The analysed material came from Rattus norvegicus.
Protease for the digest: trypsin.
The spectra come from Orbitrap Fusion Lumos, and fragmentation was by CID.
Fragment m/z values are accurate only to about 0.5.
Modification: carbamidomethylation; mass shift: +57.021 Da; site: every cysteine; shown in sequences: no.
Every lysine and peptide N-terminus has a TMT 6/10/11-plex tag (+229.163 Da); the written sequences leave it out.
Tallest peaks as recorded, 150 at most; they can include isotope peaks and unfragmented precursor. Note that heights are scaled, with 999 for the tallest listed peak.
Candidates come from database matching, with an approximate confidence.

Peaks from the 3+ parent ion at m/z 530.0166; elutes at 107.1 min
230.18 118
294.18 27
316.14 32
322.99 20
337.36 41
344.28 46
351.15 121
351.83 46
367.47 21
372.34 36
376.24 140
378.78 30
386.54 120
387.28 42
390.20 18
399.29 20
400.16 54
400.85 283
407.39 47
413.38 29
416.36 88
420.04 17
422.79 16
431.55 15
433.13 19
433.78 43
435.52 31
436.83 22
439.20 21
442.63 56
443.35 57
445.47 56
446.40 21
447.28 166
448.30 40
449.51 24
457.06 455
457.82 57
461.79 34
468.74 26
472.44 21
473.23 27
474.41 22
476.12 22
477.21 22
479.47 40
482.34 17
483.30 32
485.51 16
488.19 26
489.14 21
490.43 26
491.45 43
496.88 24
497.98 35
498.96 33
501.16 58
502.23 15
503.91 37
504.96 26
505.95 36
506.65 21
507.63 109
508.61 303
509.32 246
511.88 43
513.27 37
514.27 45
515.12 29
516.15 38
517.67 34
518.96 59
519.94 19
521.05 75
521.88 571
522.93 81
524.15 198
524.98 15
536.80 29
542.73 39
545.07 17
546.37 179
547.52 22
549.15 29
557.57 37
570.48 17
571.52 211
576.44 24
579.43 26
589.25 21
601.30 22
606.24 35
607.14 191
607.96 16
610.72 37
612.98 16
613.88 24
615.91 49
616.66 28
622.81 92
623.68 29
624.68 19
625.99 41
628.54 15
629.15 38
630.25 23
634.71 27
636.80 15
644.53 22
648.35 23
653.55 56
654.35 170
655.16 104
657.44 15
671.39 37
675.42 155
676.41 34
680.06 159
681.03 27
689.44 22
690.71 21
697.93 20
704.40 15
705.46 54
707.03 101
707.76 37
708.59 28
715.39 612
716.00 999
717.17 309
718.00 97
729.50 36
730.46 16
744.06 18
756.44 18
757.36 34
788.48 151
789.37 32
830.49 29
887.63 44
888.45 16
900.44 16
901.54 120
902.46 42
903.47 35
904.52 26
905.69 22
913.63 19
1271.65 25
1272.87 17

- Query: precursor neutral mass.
  The m/z less the proton mass (1.00728), all multiplied by 3, is 1587.028 Da.

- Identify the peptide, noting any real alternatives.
  NKVLEVAK
Confidence in the match: 0.99

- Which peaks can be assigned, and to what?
  344.28: b1, 351.15: b2 2+, 376.24: y1, 400.85: b3 2+, 447.28: y2, 457.06: b4 2+, 521.88: b5 2+, 524.15: p-H2O 3+, 546.37: y3, 547.52: y3 isotope, 571.52: b6 2+, 607.14: b7 2+, 622.81: y7 2+, 675.42: y4, 676.41: y4 isotope, 788.48: y5, 789.37: y5 isotope, 887.63: y6, 888.45: y6 isotope, 913.63: b4

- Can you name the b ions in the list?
  b1, b2, b3, b4, b5, b6 and b7.

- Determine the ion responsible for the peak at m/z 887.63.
  The peak at m/z 887.63 is assigned to y6, which represents the last 6 residues (VLEVAK), charge 1+.